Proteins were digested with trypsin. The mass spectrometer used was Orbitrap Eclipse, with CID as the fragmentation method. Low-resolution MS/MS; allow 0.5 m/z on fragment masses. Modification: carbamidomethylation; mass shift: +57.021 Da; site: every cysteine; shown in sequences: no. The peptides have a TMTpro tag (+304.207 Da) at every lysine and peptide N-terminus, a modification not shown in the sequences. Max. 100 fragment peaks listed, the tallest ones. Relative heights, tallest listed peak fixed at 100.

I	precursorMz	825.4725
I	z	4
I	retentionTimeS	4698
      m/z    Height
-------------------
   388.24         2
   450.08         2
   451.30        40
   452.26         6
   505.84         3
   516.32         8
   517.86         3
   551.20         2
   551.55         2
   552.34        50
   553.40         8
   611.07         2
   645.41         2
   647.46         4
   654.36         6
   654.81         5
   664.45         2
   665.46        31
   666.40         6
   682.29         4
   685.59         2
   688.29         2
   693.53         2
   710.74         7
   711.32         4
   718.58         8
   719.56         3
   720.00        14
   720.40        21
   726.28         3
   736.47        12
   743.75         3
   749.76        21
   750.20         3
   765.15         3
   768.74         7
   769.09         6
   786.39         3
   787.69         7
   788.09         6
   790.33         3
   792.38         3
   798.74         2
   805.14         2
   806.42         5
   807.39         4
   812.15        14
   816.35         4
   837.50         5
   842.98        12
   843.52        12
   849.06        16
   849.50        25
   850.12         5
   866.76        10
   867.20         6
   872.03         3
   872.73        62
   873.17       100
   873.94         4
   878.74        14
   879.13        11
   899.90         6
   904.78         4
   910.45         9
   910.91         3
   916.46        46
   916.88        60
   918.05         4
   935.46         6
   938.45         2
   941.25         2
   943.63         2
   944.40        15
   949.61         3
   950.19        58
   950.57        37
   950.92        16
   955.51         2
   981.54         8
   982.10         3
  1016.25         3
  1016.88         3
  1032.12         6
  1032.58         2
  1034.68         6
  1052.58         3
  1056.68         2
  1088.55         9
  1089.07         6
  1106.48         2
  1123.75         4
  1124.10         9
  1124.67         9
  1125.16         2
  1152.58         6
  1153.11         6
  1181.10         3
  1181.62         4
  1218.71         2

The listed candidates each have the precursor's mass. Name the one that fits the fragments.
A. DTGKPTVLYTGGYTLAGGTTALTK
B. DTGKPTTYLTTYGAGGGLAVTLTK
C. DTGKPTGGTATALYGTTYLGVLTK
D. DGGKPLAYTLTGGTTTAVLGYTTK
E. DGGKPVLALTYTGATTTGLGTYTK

Best fit: A
Counting the matched b and y ions gives 20 for A, 11 for B, 6 for C, 7 for D and 6 for E.

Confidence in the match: very high, 99%
Ions assigned: 451.30: y1; 452.26: y1 iso1; 552.34: y2; 553.40: y2 iso1; 647.46: y3-H2O; 665.46: y3; 666.40: y3 iso1; 718.58: y4-H2O; 719.56: y4-H2O iso1; 736.47: y4; 837.50: y5; 842.98: b10++; 849.50: y15-H2O++; 981.54: b13++; 1052.58: y8; 1088.55: b15++; 1123.75: y9; 1124.10: b16++